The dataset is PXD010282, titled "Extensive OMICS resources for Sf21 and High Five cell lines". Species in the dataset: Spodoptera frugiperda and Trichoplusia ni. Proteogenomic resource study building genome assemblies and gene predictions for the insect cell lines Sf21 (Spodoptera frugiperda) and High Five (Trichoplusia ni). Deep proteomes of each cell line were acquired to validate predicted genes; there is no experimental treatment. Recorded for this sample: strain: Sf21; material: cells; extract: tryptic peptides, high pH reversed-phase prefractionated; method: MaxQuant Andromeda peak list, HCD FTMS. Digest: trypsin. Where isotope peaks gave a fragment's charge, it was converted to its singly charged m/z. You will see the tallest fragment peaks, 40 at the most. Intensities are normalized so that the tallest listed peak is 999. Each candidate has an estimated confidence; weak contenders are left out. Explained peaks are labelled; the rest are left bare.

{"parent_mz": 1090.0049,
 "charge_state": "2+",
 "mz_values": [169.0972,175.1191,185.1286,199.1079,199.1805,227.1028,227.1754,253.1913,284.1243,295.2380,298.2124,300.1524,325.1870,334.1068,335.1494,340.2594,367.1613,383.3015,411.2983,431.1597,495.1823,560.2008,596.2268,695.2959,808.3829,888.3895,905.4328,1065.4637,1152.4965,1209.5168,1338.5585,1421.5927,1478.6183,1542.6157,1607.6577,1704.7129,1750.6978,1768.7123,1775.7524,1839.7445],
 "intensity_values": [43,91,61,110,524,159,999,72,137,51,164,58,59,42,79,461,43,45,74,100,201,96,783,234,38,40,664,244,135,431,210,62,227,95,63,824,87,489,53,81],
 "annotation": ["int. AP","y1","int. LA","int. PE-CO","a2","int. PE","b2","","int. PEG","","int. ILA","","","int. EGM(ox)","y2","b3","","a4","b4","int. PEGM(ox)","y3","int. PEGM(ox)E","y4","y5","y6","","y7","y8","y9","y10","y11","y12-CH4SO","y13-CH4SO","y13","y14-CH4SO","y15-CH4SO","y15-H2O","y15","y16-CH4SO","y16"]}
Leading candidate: LILAPEGM(ox)EGSC(cam)PLVTC(cam)C(cam)R
Posterior probability: 0.99
Modifications: oxidation on M8, carbamidomethylation on C12, carbamidomethylation on C17 and carbamidomethylation on C18
Elemental formula: C89H151N25O30S4
Mass error: +0.5 ppm
Bonds covered: 15 of 18
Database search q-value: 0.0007